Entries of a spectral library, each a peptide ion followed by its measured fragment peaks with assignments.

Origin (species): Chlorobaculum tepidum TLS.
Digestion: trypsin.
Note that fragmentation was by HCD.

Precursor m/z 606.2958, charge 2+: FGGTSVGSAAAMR
182.128 26
183.112 65
187.107 24 int(SV)
198.087 42 int(GGT-H2O)
200.139 63
205.097 154 b2
210.086 25
210.124 30
216.098 50 int(GGT)
228.134 33
257.092 39
262.118 125 b3
267.108 58
285.119 39
287.135 28 int(GSAA)
289.133 24 y2-NH3
306.159 25 y2
316.165 24
317.161 29
318.145 31
335.171 26 a4
340.161 30
345.156 48 b4-H2O
360.169 27 y3-NH3
363.166 35 b4
366.177 28
369.178 39
384.189 39
387.166 45
397.151 33
404.194 24
414.176 24
417.215 29
432.188 55 b5-H2O
441.209 32
448.233 59 y4
458.235 29
470.787 26
486.239 25
513.245 26
519.271 71 y5
542.274 30
542.344 47
543.289 85
545.267 66
588.285 41
598.325 54
645.312 31 y7-H2O
646.302 25 y7-NH3
658.350 78
663.259 31
663.324 999 y7
698.326 50
729.388 148
762.392 300 y8
781.363 72
831.416 23 y9-H2O
849.424 363 y9
864.445 44
885.478 73
950.471 91 y10
986.525 177
1007.492 90 y11
1064.516 117 y12
Conf.: confident, 99%